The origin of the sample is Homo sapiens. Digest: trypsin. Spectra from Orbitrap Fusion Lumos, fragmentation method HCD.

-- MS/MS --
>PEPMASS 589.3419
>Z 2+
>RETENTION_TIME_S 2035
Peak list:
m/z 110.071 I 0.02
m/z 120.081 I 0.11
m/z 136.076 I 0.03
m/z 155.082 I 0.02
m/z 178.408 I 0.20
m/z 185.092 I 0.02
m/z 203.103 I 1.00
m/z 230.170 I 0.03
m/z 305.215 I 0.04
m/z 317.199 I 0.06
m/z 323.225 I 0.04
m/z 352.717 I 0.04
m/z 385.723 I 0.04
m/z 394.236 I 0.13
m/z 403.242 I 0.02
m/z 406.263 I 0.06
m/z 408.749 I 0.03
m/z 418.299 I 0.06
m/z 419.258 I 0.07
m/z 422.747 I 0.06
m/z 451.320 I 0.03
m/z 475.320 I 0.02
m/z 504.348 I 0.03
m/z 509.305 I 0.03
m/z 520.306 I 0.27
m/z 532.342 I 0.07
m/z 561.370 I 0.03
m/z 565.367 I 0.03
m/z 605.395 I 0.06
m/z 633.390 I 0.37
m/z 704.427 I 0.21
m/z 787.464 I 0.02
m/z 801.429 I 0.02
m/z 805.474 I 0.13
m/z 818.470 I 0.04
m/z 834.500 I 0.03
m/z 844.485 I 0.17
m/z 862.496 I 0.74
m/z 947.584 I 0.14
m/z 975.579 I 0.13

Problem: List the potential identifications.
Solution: (+304.21)-TNLATGIPS
Match confidence: 99%

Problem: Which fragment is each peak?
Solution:
* 185.092 = y2-H2O
* 203.103 = y2
* 305.215 = whole tag
* 406.263 = b1
* 520.306 = b2
* 605.395 = a3
* 633.390 = b3
* 704.427 = b4
* 787.464 = b5-H2O
* 805.474 = b5
* 834.500 = a6
* 844.485 = b6-H2O
* 862.496 = b6
* 947.584 = a7
* 975.579 = b7

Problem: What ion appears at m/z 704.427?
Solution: m/z 704.427 is identified as b4, representing the first 4 residues (TNLA), charge 1+.

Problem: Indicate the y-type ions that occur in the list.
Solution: y2.

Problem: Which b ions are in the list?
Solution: b1, b2, b3, b4, b5, b6 and b7.